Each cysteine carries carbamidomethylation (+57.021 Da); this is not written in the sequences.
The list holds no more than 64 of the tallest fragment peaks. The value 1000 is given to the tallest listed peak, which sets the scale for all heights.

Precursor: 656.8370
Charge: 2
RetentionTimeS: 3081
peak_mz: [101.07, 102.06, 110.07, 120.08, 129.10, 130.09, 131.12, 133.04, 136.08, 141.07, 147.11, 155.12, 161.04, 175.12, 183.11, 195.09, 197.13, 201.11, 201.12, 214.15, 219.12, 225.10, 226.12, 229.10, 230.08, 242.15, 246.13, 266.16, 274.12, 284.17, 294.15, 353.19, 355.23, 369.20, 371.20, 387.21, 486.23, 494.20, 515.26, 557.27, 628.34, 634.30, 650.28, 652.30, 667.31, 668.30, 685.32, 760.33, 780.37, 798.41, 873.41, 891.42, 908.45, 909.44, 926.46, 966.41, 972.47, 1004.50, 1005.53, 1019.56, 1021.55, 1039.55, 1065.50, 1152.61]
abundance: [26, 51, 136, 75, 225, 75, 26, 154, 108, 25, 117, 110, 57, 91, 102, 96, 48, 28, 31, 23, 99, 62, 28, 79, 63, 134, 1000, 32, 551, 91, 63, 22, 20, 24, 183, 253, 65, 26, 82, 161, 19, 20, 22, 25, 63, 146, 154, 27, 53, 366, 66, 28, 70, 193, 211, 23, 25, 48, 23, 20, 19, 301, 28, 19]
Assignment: CLLQIQADSHK (confidence 99%)
Chemical formula: C55H93N17O18S; Monoisotopic mass: 1311.6605 Da; Precursor error: -0.8 ppm; Intensity explained: 75%; Protein: SLC25A20_29 (MEDL_25541, A0A8S3RPJ2); Protein positions: 133-143; Order not fixed by the main ion series: C1-L2
Peak identities: a2 246.13; b2 274.12; y7 798.41; y9 1039.55; b3 387.21; y1-H2O 129.10; y8 926.46; y8-NH3 909.44; y3 371.20; y5 557.27; y6 685.32; a1 133.04; y6-NH3 668.30; imm. H 110.07; internal LQ 242.15; y1 147.11; y2 284.17; b4 515.26; y1-NH3 130.09; y8-H2O 908.45; y4 486.23; y6-H2O 667.31; internal SH 225.10; y2-H2O 266.16; imm. Q 101.07; b3-H2O 369.20; internal LQ-CO 214.15; internal LLQ 355.23; b5 628.34

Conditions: The material is from Mytilus edulis. Sample conditions: material: digestive gland mitochondria; extract: phosphoprotein enrichment; treatment: normoxic control. For digestion, trypsin was used. Measurements were performed with Q Exactive as the instrument.